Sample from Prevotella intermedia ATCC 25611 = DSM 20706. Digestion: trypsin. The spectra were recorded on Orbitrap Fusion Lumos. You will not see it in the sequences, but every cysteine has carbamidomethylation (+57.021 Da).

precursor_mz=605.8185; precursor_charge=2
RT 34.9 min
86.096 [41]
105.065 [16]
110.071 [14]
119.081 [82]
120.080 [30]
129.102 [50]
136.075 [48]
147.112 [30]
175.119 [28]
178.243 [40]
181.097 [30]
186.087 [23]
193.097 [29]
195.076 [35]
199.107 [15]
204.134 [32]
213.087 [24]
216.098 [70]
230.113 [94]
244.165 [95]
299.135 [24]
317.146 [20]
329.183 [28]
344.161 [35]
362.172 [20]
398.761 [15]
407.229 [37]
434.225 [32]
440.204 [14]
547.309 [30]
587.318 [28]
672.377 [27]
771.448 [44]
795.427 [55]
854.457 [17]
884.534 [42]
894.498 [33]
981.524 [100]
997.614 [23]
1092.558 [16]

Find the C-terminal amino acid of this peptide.
Lysine, symbol K.

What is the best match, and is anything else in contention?
  TQSVFTLTEGK | 99%

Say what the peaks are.
y1 at 147.112, y2 at 204.134, y4 at 434.225, y5 at 547.309, y7 at 795.427, y8 at 894.498, y9 at 981.524, b2 at 230.113, b3 at 317.146, y1-18 at 129.102, y10-17 at 1092.558, b2-17 at 213.087, b3-18 at 299.135, imm(L/I) at 86.096, imm(F) at 120.080

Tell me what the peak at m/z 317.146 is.
It is b3 at m/z 317.146: the first 3 residues (TQS), charge 1+.